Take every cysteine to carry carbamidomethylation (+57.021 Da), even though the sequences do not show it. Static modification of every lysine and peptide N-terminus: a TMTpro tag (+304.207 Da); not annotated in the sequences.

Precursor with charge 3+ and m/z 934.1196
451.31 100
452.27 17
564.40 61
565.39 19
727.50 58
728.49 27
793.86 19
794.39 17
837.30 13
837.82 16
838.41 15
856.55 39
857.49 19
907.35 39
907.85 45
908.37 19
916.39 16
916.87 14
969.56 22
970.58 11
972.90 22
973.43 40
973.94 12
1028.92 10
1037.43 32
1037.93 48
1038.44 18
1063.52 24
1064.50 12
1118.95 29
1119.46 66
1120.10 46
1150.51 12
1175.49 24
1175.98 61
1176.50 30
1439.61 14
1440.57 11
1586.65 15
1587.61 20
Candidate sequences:
  AGDQEEESCEFSSALEYLK 0.99
Molecular formula: C108[13C]14H188N24[15N]4O44S; Calculated mass: 2799.3406 Da; Explained intensity: 68%; Bonds covered: 10 of 18; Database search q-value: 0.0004
Matched peaks: 451.31 = y1; 452.27 = y1 isotope; 564.40 = y2; 565.39 = y2 isotope; 727.50 = y3; 728.49 = y3 isotope; 793.86 = b11++; 837.82 = b12++; 856.55 = y4; 857.49 = y4 isotope; 907.35 = b14-H2O++; 916.87 = b14++; 969.56 = y5; 970.58 = y5 isotope; 973.43 = b15++; 1028.92 = b16-H2O++ or b16-NH3++; 1037.93 = b16++; 1063.52 = b7; 1064.50 = b7 isotope; 1119.46 = b17++; 1150.51 = b8; 1175.98 = b18++; 1439.61 = b10; 1440.57 = b10 isotope; 1586.65 = b11

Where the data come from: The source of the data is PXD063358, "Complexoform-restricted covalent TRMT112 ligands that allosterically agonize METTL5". The sample was obtained from Homo sapiens. The sample: strain: Ramos; material: cells; extract: streptavidin enrichment of probe-labelled proteins (protein-directed ABPP); method: TMT multiplex, MS3, Orbitrap; multiplexed conditions: DMSO or competitors FWG-1A, FWG-1B, FWG-2A, FWG-2B (50 µM, 3 h) followed by alkyne probes FWG-3A, FWG-3B, FWG-4A, FWG-4B (10 µM, 1 h); fraction: 05. Peptides were produced with trypsin as the protease. Peptide fragmentation: CID. Low-resolution MS/MS; allow 0.5 m/z on fragment masses.